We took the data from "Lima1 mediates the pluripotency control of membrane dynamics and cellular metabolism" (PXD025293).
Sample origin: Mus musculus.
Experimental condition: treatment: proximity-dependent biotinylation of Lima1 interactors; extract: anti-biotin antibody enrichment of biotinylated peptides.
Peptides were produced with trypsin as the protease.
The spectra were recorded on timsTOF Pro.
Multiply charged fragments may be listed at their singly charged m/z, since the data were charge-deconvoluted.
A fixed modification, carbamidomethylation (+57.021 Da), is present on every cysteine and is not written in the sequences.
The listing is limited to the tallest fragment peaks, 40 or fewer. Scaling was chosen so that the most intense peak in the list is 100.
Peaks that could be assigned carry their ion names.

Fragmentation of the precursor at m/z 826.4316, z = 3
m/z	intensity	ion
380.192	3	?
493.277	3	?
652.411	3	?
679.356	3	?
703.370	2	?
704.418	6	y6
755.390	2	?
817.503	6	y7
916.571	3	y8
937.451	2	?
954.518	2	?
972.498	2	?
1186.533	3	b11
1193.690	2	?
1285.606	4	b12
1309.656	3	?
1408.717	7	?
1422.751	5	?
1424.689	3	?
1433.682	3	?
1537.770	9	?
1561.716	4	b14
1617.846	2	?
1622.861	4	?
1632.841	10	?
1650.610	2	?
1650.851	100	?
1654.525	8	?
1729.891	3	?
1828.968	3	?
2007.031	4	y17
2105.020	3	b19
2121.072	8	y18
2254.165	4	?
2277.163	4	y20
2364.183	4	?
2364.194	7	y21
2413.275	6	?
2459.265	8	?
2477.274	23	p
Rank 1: ISGVNGTHICM[Oxidation]VFEVLGHHLLK
ID confidence: very likely, 90%
Modified residues: oxidation on M11; Precursor error: +0.4 ppm; Cleavages seen: 10 of 21; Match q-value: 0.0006; Protein: SRSF protein kinase 1 (Srpk1, O70551); Residues: 153-174; Neutral mass: 2476.273 Da